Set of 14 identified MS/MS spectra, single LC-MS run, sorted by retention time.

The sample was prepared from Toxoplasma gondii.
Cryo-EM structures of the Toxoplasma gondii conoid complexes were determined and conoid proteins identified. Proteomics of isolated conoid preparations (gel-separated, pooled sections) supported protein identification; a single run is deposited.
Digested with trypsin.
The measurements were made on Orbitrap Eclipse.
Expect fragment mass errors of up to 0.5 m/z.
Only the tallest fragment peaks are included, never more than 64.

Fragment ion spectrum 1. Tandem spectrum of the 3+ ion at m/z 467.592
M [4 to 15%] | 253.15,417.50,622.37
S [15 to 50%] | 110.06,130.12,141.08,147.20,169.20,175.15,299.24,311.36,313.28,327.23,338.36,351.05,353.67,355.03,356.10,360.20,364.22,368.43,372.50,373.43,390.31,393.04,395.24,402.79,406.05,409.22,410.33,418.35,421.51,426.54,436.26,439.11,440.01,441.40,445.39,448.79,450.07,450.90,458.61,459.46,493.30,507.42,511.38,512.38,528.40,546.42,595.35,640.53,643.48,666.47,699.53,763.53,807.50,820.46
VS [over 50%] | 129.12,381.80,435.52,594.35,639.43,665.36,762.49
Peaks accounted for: y1 +R at 175.15, y4 +SSS at 436.26, y5 +A at 507.42, y6 +S at 594.35, y7 +A at 665.36, y8 +P at 762.49, y8(2+) at 381.80, b3 +RAV at 327.23, b5 +PS at 511.38, b6 +K at 639.43, b8 +PA at 807.50, b5-18 at 493.30, b6-17 at 622.37, a1 at 129.12, a3 at 299.24, b5 iso1 at 512.38, y6 iso1 at 595.35, b6 iso1 at 640.53, y7 iso1 at 666.47, y8 iso1 at 763.53
First choice: RAVPSKPASASSSR (prob. 99%)
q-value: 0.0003 | Measured neutral mass: 1399.754 Da

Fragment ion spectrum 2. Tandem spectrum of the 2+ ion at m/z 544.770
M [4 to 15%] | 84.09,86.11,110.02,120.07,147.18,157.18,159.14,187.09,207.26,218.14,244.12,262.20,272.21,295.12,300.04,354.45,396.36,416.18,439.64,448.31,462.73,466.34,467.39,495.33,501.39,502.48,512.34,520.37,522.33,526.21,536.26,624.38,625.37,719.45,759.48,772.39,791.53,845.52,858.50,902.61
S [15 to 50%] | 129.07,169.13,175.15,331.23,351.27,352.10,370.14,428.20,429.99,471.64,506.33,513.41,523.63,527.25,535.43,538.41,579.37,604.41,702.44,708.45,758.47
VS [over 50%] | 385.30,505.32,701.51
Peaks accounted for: y1 +R at 175.15, y2 +S at 262.20, y4 +SV at 448.31, y5 +G at 505.32, y6 +V at 604.41, y7 +P at 701.51, y7(2+) at 351.27, y8 +G at 758.47, y9 +S at 845.52, y10 +G at 902.61, b2 +EG at 187.09, b3 +G at 244.12, b4 +S at 331.23, y1-18 at 157.18, b2-18 at 169.13, b5-18 at 370.14, a2 at 159.14, y5 iso1 at 506.33, y7 iso1 at 702.44, y8 iso1 at 759.48
First choice: EGGSGPVGSVSR (prob. 99%)
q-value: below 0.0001 | Measured neutral mass: 1087.525 Da

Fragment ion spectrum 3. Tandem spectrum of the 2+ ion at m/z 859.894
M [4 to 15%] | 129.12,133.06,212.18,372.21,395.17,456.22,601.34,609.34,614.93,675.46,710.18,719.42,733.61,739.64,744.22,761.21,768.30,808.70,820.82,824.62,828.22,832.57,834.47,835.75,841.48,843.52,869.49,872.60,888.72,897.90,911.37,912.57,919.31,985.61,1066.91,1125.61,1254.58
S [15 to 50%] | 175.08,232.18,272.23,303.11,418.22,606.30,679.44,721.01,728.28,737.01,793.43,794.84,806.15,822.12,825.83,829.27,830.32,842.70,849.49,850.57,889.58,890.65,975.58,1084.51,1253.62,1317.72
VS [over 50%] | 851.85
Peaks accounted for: y1 +R at 175.08, y2 +P at 272.23, y7 at 828.22, y8 +M[Oxidation] at 975.58, y12 at 1317.72, y15(2+) +AC[Carbamidomethyl]V at 824.62, b3 +AAC[Carbamidomethyl] at 303.11, b8 at 744.22, prec-17(2+) at 851.85
First choice: AAC[Carbamidomethyl]VGADVM[Oxidation]EVQAEPR (prob. 90%)
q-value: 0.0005 | Measured neutral mass: 1717.773 Da

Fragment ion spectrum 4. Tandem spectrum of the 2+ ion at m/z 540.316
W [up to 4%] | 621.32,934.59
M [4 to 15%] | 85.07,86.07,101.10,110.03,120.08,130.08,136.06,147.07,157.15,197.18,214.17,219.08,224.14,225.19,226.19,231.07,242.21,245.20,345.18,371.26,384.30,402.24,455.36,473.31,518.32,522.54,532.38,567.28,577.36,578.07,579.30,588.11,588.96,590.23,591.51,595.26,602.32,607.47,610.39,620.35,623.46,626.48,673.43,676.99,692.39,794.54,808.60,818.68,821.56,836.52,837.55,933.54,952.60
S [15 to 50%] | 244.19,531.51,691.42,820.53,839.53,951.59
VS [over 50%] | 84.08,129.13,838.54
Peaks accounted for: y1 +K at 147.07, y2 +P at 244.19, y3 +T at 345.18, y4 +G at 402.24, y5 +A at 473.31, y6 +F at 620.35, y7 +A at 691.42, y8 +F at 838.54, y9 +L at 951.59, b2 +KL at 242.21, b5 +FAF at 607.47, b8 +AGT at 836.52, y1-18 at 129.13, y4-18 at 384.30, y5-18 at 455.36, y6-18 at 602.32, y7-18 at 673.43, y8-18 at 820.53, b2-18 at 224.14, b2-17 at 225.19, b3-18 at 371.26, a1 at 101.10, a2 at 214.17, prec-18(2+) at 531.51, immonium L/I at 86.07, immonium F at 120.08, y6 iso1 at 621.32, y7 iso1 at 692.39, y8-18 iso1 at 821.56, y8 iso1 at 839.53, y9 iso1 at 952.60
First choice: KLFAFAGTPK (prob. 99%)
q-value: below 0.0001 | Measured neutral mass: 1078.617 Da

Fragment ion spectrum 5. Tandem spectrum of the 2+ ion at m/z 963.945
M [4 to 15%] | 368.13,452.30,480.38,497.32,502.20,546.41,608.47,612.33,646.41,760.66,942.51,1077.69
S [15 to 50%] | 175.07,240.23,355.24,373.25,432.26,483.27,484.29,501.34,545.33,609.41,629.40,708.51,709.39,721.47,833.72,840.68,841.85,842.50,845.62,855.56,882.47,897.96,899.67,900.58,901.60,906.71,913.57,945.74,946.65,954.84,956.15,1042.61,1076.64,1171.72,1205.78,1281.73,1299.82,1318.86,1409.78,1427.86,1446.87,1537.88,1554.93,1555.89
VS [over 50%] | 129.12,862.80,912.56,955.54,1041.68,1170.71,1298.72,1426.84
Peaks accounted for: y1 +R at 175.07, y3 +QE at 432.26, y4 +L at 545.33, y5 +Y at 708.51, y6 +F at 855.56, y7 +G at 912.56, y8 +E at 1041.68, y9 +E at 1170.71, y10 +Q at 1298.72, y11 +Q at 1426.84, y12 +Q at 1554.93, y13(2+) +K at 841.85, y14(2+) +E at 906.71, b3 +DEK at 373.25, b4 +Q at 501.34, b5 +Q at 629.40, y10-17 at 1281.73, y11-17 at 1409.78, y12-17 at 1537.88, b3-18 at 355.24, b4-18 at 483.27, b5-17 at 612.33, prec-18(2+) at 954.84, b4 iso1 at 502.20, y4 iso1 at 546.41, y5 iso1 at 709.39, y7 iso1 at 913.57, y8 iso1 at 1042.61, y9 iso1 at 1171.72, y10 iso1 at 1299.82, y11 iso1 at 1427.86, y12 iso1 at 1555.89
First choice: DEKQQQEEGFYLQER (prob. 99%)
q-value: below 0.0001 | Measured neutral mass: 1925.875 Da

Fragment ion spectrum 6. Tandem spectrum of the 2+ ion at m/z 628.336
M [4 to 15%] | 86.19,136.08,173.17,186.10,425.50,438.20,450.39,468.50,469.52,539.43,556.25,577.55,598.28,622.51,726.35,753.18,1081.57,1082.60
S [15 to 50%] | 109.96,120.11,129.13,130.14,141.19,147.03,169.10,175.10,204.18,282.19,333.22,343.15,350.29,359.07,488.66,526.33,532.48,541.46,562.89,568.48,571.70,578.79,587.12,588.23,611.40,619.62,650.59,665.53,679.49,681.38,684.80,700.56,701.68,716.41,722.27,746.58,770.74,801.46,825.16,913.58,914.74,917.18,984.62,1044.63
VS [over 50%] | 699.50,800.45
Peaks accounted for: y6 at 699.50, y6(2+) at 350.29, y7 +T at 800.45, y8 +L at 913.58, y9 +A at 984.62, y10(2+) +P at 541.46, b4 at 343.15, y6-18 at 681.38, b5-18 at 438.20, a2 at 147.03, b2 or y1 at 175.10, b11 or y10 at 1081.57, prec-18(2+) at 619.62, immonium L/I at 86.19, y6 iso1 at 700.56, y7 iso1 at 801.46, y8 iso1 at 914.74
First choice: SSPALTPQDIAR (prob. 99%)
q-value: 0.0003 | Measured neutral mass: 1254.657 Da

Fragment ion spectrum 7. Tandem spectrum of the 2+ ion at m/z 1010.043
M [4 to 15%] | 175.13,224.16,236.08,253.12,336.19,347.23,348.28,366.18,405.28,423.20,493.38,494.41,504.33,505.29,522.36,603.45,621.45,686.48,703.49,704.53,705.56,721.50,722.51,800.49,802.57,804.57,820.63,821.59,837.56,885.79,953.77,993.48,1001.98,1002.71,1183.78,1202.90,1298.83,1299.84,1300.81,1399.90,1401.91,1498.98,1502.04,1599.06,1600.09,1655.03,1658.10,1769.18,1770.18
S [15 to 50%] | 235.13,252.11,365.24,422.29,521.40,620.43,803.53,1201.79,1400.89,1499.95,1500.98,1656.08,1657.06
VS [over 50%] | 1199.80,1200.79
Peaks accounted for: y1 +R at 175.13, y7 at 837.56, y10 +PHQ at 1199.80, y11 +V at 1298.83, y12 +T at 1399.90, y13 +V at 1498.98, y15 +GV at 1655.03, b2 +NH at 252.11, b3 +L at 365.24, b4 +G at 422.29, b5 +V at 521.40, b6 +V at 620.43, b7 +T at 721.50, b8 +V at 820.63, b2-17 at 235.13, b3-18 at 347.23, b3-17 at 348.28, b4-17 at 405.28, b5-17 at 504.33, b6-17 at 603.45, b7-18 at 703.49, b8-18 at 802.57, b8-17 at 803.53, b14-18 at 1499.95, b15-18 at 1599.06, a2 at 224.16, a5 at 493.38, b3 iso1 at 366.18, b8-17 iso1 at 804.57, b14-18 iso1 at 1500.98, b15-18 iso1 at 1600.09
First choice: NHLGVVTVPHQTAYVVER (prob. 99%)
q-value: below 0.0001 | Measured neutral mass: 2018.071 Da

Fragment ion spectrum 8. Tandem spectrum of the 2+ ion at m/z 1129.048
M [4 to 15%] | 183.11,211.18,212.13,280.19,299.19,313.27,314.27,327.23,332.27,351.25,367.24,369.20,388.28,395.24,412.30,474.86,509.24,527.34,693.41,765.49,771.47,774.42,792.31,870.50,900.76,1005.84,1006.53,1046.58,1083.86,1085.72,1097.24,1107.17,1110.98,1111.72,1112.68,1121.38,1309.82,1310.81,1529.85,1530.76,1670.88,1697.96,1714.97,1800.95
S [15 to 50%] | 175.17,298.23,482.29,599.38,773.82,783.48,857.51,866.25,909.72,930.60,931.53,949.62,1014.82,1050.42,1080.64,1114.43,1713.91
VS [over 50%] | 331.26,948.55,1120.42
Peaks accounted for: y1 +R at 175.17, y2 +R at 331.26, y8 at 948.55, y14(2+) at 773.82, y16(2+) +PS at 866.25, y17(2+) +S at 909.72, y19(2+) +PL at 1014.82, y20(2+) +A at 1050.42, b4 at 327.23, b6 +LS at 527.34, b14 at 1309.82, y2-18 at 313.27, y7-17 at 771.47, y8-18 at 930.60, y8-17 at 931.53, y9-17 at 1046.58, y14-17 at 1529.85, y16-17 at 1713.91, y17-17 at 1800.95, b6-18 at 509.24, b8-18 at 693.41, a5 at 412.30, prec-18(2+) at 1120.42, y8 iso1 at 949.62, b14 iso1 at 1310.81, y14-17 iso1 at 1530.76, y16-17 iso1 at 1714.97
First choice: ASAPLSPSPLSSVDC[Carbamidomethyl]GPSTDRR (prob. 90%)
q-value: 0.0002 | Measured neutral mass: 2256.081 Da

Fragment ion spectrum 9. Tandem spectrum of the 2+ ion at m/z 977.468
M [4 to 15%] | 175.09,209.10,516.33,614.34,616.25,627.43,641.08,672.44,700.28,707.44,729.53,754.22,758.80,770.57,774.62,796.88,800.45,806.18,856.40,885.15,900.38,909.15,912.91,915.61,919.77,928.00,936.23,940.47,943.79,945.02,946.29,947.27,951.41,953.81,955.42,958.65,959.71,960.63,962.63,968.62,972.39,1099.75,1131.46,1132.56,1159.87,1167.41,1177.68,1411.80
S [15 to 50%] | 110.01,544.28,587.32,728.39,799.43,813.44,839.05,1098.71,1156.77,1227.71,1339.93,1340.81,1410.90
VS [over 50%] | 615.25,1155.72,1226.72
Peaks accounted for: y1 +R at 175.09, y7 at 813.44, y10 +PTS at 1098.71, y11 +G at 1155.72, y12 +A at 1226.72, y13 +L at 1339.93, y14 +A at 1410.90, y15(2+) +H at 774.62, b4 at 544.28, b5 +A at 615.25, b6 +L at 728.39, b7 +A at 799.43, b8 +G at 856.40, a4 at 516.33, a5 at 587.32, prec-18(2+) at 968.62, b5 iso1 at 616.25, b6 iso1 at 729.53, b7 iso1 at 800.45, y10 iso1 at 1099.75, y11 iso1 at 1156.77, y12 iso1 at 1227.71, y13 iso1 at 1340.81, y14 iso1 at 1411.80
First choice: DC[Carbamidomethyl]MHALAGPTSPTQLAQR (prob. 99%)
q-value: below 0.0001 | Measured neutral mass: 1952.921 Da

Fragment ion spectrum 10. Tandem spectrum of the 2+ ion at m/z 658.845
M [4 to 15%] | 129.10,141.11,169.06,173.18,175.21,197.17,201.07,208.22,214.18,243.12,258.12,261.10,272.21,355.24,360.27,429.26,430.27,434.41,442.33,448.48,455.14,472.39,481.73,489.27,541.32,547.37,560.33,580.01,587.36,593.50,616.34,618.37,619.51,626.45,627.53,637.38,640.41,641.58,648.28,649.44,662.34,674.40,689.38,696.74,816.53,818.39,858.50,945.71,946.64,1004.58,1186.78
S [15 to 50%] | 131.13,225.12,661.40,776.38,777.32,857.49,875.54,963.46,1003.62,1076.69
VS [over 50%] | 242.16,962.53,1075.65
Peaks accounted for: y1 +R at 175.21, y4 +SGD at 434.41, y5 +L at 547.37, y6 +A at 618.37, y7 +A at 689.38, y8 +E at 818.39, y9 +G at 875.54, y10 +A at 946.64, y11 +G at 1003.62, b2 +LS at 201.07, b5 +IGA at 442.33, y2-18 at 272.21, y9-18 at 857.49, y9-18(2+) at 429.26, a2 at 173.18, y11 iso1 at 1004.58
First choice: LSIGAGEAALSGDR (prob. 99%)
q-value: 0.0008 | Measured neutral mass: 1315.675 Da

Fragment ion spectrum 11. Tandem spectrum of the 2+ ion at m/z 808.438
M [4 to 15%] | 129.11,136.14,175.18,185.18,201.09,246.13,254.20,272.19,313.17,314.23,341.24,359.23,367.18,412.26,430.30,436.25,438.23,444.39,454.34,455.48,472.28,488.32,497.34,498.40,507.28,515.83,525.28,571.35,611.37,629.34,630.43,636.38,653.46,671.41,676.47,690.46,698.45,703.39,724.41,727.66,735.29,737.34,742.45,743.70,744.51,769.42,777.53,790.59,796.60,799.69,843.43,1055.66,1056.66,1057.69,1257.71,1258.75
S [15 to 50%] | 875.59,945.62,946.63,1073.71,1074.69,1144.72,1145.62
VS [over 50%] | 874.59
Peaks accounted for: y1 +R at 175.18, y4 +SII at 488.32, y6 +SD at 690.46, y7 +S at 777.53, y8 +P at 874.59, y9 +A at 945.62, y10 +Q at 1073.71, y11 +A at 1144.72, y12 +L at 1257.71, b2 +LS at 201.09, b3 +A at 272.19, b4 +S at 359.23, b5 +L at 472.28, b7 +AQ at 671.41, b8 +A at 742.45, y10-18 at 1055.66, y10-17 at 1056.66, b3-18 at 254.20, b4-18 at 341.24, b5-18 at 454.34, b6-18 at 525.28, b7-18 at 653.46, b8-18 at 724.41, a5 at 444.39, prec-18(2+) at 799.69, y8 iso1 at 875.59, y9 iso1 at 946.63, y10-17 iso1 at 1057.69, y10 iso1 at 1074.69, y11 iso1 at 1145.62, y12 iso1 at 1258.75
First choice: LSASLAQAPSSDSIIR (prob. 99%)
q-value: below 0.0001 | Measured neutral mass: 1614.861 Da

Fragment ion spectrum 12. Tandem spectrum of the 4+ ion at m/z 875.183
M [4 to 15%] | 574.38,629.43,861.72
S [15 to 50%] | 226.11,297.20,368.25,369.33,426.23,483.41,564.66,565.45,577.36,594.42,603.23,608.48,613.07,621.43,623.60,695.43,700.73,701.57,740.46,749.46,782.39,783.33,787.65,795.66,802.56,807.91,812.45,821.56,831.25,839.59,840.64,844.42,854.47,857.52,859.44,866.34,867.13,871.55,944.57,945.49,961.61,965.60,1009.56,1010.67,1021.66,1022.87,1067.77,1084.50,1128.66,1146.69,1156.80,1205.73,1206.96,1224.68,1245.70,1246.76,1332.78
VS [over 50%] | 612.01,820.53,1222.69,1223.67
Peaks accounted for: y6 at 608.48, y7 +S at 695.43, y8 +S at 782.39, y13 at 1222.69, y13(2+) at 612.01, y17(2+) at 795.66, y18(2+) +Q at 859.44, y20(2+) +FG at 961.61, b6 at 621.43, b8 +GA at 749.46, b9 +A at 820.53, b12 +PTQ at 1146.69, b13 +V at 1245.70, b13(2+) at 623.60, b14 +S at 1332.78, b21(2+) at 1067.77, b9-18 at 802.56, b12-18 at 1128.66, b9 iso1 at 821.56, y13 iso1 at 1223.67
First choice: AAEVHLGAAPTQVSPFFGQPQAAPGATNSSSTSSAR (prob. 90%)
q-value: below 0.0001 | Measured neutral mass: 3496.703 Da

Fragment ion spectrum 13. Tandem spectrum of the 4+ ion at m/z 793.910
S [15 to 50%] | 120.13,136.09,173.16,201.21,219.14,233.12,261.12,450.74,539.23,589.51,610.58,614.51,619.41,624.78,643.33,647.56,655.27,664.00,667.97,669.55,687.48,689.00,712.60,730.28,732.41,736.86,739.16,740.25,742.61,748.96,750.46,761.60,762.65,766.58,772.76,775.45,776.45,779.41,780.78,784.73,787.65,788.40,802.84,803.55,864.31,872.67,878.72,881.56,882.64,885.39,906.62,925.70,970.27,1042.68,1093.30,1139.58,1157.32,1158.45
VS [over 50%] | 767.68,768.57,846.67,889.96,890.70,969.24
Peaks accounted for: y6 at 647.56, y8(2+) +RP at 450.74, y13(2+) at 739.16, y14(2+) +G at 767.68, y15(2+) +A at 802.84, y16(2+) +S at 846.67, y17(2+) +S at 889.96, y18(2+) +A at 925.70, y19(2+) +S at 969.24, y20(2+) +F at 1042.68, y21(2+) +T at 1093.30, y22(2+) +Q at 1157.32, b2 +SI at 201.21, b6 at 619.41, a2 at 173.16, immonium F at 120.13, immonium Y at 136.09
First choice: SIYGTPQIQTFSASSAGTQAYIRPLGQSSR (prob. 99%)
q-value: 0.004 | Measured neutral mass: 3171.611 Da

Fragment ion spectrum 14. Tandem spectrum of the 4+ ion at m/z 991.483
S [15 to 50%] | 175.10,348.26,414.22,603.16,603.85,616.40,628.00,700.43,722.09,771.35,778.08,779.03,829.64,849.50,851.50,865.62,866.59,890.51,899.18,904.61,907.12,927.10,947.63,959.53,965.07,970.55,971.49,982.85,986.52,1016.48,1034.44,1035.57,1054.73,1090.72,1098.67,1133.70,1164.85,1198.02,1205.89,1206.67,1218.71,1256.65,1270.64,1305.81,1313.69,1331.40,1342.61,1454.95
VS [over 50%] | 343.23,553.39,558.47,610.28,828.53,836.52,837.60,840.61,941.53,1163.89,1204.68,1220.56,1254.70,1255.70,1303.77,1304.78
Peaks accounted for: y1 +R at 175.10, y3 +PA at 343.23, y4 +A at 414.22, y7 +SQA at 700.43, y8 +A at 771.35, y9 +G at 828.53, y10 +L at 941.53, y13 +PSE at 1254.70, y15 +LS at 1454.95, y19(2+) at 970.55, y21(2+) +PA at 1054.73, b5 at 616.40, b9 at 1034.44, b11 +VA at 1204.68, b12 +V at 1303.77, b16(2+) at 849.50, b9-18 at 1016.48, y23(2+) or b10 at 1133.70, y9 iso1 at 829.64, b9 iso1 at 1035.57, y13 iso1 at 1255.70, b12 iso1 at 1304.78
First choice: SHLDYFSPSVAVPEPAASPADPC[Carbamidomethyl]LLSPSELGASQAAPAR (prob. 90%)
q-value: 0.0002 | Measured neutral mass: 3961.903 Da